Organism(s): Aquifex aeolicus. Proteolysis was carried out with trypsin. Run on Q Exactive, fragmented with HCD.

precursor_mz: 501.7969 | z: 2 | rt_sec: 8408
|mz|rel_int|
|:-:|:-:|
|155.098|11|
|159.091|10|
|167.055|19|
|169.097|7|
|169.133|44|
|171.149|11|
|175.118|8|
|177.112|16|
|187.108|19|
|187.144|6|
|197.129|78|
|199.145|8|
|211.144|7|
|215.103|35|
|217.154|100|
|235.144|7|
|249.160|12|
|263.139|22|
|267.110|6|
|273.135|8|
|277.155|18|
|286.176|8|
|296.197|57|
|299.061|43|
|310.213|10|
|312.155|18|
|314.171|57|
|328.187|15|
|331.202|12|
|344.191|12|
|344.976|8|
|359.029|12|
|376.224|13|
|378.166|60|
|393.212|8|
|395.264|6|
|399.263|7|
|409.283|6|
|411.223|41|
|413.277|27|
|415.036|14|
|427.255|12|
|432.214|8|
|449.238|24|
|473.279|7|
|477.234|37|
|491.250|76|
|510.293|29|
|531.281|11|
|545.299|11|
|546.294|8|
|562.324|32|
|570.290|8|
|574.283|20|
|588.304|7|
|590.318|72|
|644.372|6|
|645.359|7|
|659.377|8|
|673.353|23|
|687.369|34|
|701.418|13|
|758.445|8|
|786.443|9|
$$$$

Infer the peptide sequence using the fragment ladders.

The precursor sits at m/z 501.7969 with charge 2+, so the neutral mass is 1001.579 Da.

In the b series, reading runs from the N-terminus and begins at a proton (1.007):
b2 215.103: +214.096 = possibly D + V
b3 314.171: +99.068 = V
b4 477.234: +163.063 = Y
b5 590.318: +113.084 = L/I
b6 687.369: +97.051 = P
b7 786.443: +99.074 = V
From the last b ion up to MH+ less water: 198.13 = tentatively V + V

These singly charged ions give only part of the sequence: <gap 214.096>VYLPV<gap 198.13>. L is written for L/I.

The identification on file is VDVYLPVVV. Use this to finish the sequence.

- VD: calculated 214.095, observed 214.096
- VV: calculated 198.137, observed 198.13
Its calculated mass is 1001.580 Da, and the precursor gives 1001.579.

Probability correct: 98%
Assignments: a2 (187.11), y2-H2O (199.15), b2 (215.10), y2 (217.15), a3 (286.18), internal PVV (296.20), internal LPV (310.21), b3 (314.17), internal VYL (376.22), internal DVY (378.17), y4-H2O (395.26), internal LPVV (409.28), y4 (413.28), a4 (449.24), b4 (477.23), internal DVYL (491.25), a5 (562.32), b5 (590.32), a6 (659.38), b6 (687.37), a7 (758.45), b7 (786.44)